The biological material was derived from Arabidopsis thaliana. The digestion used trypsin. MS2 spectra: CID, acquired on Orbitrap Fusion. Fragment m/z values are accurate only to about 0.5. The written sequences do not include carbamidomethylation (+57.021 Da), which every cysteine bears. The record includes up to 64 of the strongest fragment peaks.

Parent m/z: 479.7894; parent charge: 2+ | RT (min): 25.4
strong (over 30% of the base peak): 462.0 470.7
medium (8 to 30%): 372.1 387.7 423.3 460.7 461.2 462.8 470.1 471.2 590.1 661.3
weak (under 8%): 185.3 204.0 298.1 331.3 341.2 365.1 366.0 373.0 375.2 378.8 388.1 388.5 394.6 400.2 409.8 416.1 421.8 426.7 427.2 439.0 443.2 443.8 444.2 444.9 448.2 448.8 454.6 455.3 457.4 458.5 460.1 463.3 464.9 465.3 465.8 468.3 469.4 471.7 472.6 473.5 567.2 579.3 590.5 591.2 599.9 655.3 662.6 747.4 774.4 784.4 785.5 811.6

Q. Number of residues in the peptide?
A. Number of residues: 9.

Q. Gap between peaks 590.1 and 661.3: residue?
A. Gap: 71.2 | Match: alanine (A) | Residue mass: 71.0

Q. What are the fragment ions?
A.
298.1 b(3)
375.2 y(3)
387.7 y(7)(2+)
423.3 y(8)(2+)
470.7 parent-H2O(2+)
590.1 y(5)
655.3 b(7)
661.3 y(6)
774.4 y(7)
784.4 b(8)

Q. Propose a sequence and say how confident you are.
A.
#1 LALASKAER | almost certain, 99%

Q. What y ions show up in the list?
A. y3, y5, y6, y7 and y8.